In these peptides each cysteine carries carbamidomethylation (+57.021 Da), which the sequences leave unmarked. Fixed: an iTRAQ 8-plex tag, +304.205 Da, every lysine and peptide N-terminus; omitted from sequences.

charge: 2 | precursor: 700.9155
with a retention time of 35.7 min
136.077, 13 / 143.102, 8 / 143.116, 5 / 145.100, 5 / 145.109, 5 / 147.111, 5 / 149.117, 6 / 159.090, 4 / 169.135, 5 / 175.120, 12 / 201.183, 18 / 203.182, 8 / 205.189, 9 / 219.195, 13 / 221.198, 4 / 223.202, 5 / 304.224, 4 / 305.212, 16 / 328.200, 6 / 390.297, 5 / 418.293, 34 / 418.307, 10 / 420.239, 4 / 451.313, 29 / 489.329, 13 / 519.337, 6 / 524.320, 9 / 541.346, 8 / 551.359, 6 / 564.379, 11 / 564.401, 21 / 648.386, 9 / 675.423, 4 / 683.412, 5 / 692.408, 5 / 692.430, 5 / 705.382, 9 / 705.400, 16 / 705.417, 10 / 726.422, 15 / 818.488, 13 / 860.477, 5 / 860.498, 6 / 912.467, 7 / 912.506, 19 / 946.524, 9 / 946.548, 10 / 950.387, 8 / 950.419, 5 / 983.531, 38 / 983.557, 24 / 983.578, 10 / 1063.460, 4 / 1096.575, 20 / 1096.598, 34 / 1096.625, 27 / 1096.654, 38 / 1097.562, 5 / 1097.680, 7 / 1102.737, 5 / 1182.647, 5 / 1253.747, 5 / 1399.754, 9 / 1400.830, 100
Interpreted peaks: imm. W (159.09) | y1 (175.12) | intact tag (305.21) | y3-NH3 (328.20) | a1 (390.30) | b1 (418.29) | b2 (489.33) | y5-NH3 (524.32) | y5 (541.35) | b3 (675.42) | parent-NH3++ (692.41) | y7 (726.42) | b5 (860.50) | y8 (912.51) | y9 (983.53) | b8-NH3 (1096.60) | parent (1400.83)
Call: LAWGQPVGLR (98%)
Mods: only the fixed ones
Chemical formula: C58[13C]7H105N18[15N]O15
Matched intensity: 41%
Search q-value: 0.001
Protein match: glutamine--tRNA ligase (QARS1, A0ABI8ASW9)
Residues: 630-639
Measured neutral mass: 1399.816 Da

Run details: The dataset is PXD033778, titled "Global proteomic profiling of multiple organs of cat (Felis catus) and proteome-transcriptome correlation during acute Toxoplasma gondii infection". Sample origin: Felis catus. Sample conditions: time: 7 days post-infection. Enzyme: trypsin. These spectra were measured on TripleTOF 5600.